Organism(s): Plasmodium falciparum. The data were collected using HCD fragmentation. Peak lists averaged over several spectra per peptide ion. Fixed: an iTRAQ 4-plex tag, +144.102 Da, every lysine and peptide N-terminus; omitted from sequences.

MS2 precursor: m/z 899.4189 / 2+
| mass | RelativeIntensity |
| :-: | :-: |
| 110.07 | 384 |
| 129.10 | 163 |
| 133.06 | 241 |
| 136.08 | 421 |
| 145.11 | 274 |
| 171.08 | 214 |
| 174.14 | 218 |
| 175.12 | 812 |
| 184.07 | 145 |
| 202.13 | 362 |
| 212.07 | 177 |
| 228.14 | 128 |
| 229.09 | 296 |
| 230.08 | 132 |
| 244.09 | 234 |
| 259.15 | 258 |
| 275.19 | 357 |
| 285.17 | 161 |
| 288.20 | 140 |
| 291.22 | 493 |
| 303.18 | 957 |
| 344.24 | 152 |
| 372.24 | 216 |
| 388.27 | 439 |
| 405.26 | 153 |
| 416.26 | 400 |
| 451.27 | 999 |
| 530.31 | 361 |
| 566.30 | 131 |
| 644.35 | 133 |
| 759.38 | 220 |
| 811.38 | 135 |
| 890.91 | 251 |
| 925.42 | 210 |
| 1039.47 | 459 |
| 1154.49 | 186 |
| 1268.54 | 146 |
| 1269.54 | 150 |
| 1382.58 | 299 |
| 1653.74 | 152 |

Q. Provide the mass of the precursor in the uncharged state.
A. Result 1796.823 Da; calc: (m/z − 1.00728) × 2.

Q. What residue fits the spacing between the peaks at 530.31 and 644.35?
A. Here the gap is 114.04, a match for asparagine (N) with its residue mass of 114.04.

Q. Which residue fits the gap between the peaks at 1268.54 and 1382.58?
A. Observed difference: 114.04. Matching residue: asparagine (N). Residue mass: 114.04.

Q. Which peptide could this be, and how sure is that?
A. GTINNDNNNMDYLR (confidence 0.99)

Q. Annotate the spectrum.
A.
175.12: y1
288.20: y2
451.27: y3
566.30: y4
811.38: y6
925.42: y7
1039.47: y8
1154.49: y9
1268.54: y10
1382.58: y11
202.13: b1
303.18: b2
416.26: b3
530.31: b4
644.35: b5
759.38: b6
285.17: b2-H2O
174.14: a1
275.19: a2
388.27: a3
890.91: precursor-NH3++
228.14: IN internal
229.09: NN internal
230.08: ND internal
136.08: Imm-Y
145.11: tag ion
1269.54: y10 M+1